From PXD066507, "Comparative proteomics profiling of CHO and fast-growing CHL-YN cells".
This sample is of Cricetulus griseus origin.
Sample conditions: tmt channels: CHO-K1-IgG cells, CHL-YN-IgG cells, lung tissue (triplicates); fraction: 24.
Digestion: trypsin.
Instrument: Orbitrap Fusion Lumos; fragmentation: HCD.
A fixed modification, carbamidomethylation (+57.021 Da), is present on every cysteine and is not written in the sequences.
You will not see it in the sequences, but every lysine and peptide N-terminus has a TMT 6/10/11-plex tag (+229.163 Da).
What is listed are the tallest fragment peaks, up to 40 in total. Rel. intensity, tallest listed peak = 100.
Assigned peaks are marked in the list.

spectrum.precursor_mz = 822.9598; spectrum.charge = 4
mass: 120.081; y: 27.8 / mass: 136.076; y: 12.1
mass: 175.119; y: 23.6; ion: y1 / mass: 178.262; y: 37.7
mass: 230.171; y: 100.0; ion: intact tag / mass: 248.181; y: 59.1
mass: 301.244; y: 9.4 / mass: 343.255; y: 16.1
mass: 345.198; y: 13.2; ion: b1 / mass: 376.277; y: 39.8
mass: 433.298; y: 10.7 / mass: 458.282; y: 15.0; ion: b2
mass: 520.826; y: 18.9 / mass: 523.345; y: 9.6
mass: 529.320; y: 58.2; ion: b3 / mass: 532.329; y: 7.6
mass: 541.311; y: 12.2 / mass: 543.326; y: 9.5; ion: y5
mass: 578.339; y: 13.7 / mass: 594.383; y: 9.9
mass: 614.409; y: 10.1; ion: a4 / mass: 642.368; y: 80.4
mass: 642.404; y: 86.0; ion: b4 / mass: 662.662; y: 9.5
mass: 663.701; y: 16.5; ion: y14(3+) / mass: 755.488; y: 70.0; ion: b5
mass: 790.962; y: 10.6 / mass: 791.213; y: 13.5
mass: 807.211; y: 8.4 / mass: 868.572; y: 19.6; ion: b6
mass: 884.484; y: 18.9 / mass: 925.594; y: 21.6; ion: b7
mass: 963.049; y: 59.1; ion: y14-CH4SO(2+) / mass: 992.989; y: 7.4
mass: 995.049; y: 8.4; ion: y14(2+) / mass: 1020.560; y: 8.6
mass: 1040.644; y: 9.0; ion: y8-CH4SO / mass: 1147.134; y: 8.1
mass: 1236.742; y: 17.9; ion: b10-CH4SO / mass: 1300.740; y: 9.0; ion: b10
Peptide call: DLAILLGM(+15.99)LDPAEKDDKGM(+15.99)PVTAR - 90%
Modified residues: oxidation on M8 and oxidation on M19
Elemental formula: C135[13C]12H249N32[15N]3O44S2
Precursor error: +0.7 ppm
Share of listed intensity explained: 55%
Backbone bonds with an ion: 10 of 23
Order taken from the database: M8-D10, P11-M19, P20-A23